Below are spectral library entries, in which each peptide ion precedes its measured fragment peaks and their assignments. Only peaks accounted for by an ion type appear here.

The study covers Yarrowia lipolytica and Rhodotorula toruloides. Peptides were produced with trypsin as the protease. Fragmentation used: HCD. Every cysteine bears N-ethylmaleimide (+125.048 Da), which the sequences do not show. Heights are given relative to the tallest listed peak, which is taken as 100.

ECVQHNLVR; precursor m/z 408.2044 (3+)
110.070 60 H immonium
175.118 89 y1
274.187 49 y2
319.689 87 y5++
330.112 26 a2
375.206 100 y6-NH3++
387.271 44 y3
433.254 40 y7++
501.314 96 y4
638.372 77 y5
Confidence in the match: 99%

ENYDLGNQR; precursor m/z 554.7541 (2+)
136.075 37 Y immonium
175.118 8 y1
216.097 4 a2
226.082 24 b2-H2O
227.065 3 b2-NH3
244.092 20 b2
279.097 10 internal-YD
303.177 6 y2
389.145 14 b3-H2O
417.219 12 y3
433.211 3 y7++
457.215 8 y4-NH3
474.241 100 y4
504.172 26 b4-H2O
522.181 3 b4
570.298 3 y5-NH3
587.325 61 y5
685.326 3 y6-NH3
702.351 60 y6
865.414 42 y7
Confidence in the match: 99%